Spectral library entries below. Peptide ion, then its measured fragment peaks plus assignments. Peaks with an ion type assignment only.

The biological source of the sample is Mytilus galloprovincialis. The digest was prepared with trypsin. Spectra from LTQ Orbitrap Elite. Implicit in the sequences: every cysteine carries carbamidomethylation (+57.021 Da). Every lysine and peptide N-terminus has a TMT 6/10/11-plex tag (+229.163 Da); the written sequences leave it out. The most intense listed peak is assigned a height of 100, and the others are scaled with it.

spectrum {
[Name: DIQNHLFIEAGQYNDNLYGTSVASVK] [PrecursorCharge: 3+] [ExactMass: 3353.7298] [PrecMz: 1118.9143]
mass/charge,rel. int.,Ion
110.071,27,Imm-H
136.076,9,Imm-Y
186.087,9,int(GQ)
230.078,8,int(ND)
230.170,31,whole tag
345.197,12,b1
376.277,42,y1
430.286,6,a2
458.282,12,b2
475.344,16,y2
562.377,58,y3
586.342,30,b3
633.413,68,y4
672.387,11,a4
700.383,100,b4
732.483,32,y5
809.446,23,a5
819.514,48,y6
837.442,86,b5
920.558,12,y7
922.527,10,a6
933.505,7,b6-NH3
950.528,74,b6
977.586,82,y8
1069.594,12,a7
1097.592,85,b7
1140.648,82,y9
1210.678,49,b8
1253.720,11,y10
1322.683,7,b9-NH3
1339.712,24,b9
1367.769,8,y11
1467.767,15,b11
}
Match probability: 0.99